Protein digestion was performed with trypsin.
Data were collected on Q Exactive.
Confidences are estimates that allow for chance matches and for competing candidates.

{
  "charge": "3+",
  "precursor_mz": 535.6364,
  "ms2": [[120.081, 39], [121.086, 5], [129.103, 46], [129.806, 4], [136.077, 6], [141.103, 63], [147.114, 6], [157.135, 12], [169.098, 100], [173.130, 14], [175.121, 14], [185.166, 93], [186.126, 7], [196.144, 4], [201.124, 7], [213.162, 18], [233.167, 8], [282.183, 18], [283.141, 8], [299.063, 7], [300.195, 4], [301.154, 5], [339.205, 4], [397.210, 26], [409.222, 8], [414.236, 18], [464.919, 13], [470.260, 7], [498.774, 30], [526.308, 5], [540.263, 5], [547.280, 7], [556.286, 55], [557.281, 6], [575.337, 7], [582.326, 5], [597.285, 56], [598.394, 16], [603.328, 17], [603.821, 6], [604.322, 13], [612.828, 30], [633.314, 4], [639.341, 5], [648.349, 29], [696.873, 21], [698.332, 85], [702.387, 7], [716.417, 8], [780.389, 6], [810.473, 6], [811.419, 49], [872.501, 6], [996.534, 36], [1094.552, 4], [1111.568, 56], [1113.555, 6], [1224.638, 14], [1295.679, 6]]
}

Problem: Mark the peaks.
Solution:
175.121  y1+
409.222  y3+
540.263  y4+
597.285  y5+
698.332  y6+
811.419  y7+
470.260  y8++
996.534  y9+
498.774  y9++
1111.568  y10+
556.286  y10++
1224.638  y11+
612.828  y11++
1295.679  y12+
648.349  y12++
696.873  y13++
464.919  y13+++
213.162  b2+
397.210  y7-H2O++
547.280  y10-H2O++
603.821  y11-H2O++
604.322  y11-NH3++
639.341  y12-H2O++
185.166  a2+
141.103  PA-CO internal
169.098  PA internal
186.126  GK internal
282.183  LPA internal
301.154  N(deam)GK internal
414.236  LN(deam)GK internal
582.326  PALN(deam)GK internal
120.081  imm F
121.086  imm F isotope

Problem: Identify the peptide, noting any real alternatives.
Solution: VLPALN(deam)GKLTGMSFR
Conf.: firm